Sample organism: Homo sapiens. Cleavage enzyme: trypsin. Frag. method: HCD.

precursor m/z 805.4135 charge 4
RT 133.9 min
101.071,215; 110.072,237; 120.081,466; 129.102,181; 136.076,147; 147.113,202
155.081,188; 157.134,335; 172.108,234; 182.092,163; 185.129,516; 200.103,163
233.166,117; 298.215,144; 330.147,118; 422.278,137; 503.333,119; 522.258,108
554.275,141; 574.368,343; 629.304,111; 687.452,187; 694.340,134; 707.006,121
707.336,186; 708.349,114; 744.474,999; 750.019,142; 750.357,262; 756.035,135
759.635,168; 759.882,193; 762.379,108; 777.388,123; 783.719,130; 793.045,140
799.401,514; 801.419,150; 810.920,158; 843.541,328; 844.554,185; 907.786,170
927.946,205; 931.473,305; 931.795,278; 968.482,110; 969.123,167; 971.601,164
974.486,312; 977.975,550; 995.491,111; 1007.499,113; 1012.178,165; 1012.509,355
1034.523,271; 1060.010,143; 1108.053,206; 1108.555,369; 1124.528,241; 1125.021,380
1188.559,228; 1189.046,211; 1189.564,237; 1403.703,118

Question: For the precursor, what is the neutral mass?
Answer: Result 3217.625 Da; calc: (m/z − 1.00728) × 4.

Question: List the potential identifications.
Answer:
* LAIEAGFHHIDSAHVYNNEEQVGLAIRSK, 99%

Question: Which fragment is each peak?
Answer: Imm-Q at 101.071; Imm-H at 110.072; Imm-F at 120.081; y1-H2O at 129.102; Imm-Y at 136.076; y1 at 147.113; a2 at 157.134; b2 at 185.129; b3 at 298.215; y8²⁺ at 422.278; y4 at 503.333; y5 at 574.368; y6 at 687.452; b19³⁺ at 707.006; b19³⁺ 13C at 707.336; y7 at 744.474; b20³⁺ at 750.019; b20³⁺ 13C at 750.357; y14²⁺ at 810.920; y8 at 843.541; y24³⁺ at 907.786; y25³⁺ at 931.473; y9 at 971.601; y26³⁺ at 974.486; b18²⁺ at 995.491; y27³⁺ at 1012.178; y27³⁺ 13C at 1012.509; b19²⁺ at 1060.010; b20²⁺ at 1124.528; b20²⁺ 13C at 1125.021; b21²⁺ at 1188.559

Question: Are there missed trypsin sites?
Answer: 1 left uncut: after R27.

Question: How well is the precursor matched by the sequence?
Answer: The calculated m/z is 805.4140, so the error is -0.6 ppm.

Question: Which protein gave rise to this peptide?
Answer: Aldo-keto reductase family 1 member C2 (AKR1C2, P52895), residues 40 to 68.

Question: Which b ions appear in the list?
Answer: b2, b3, b18, b19, b20 and b21.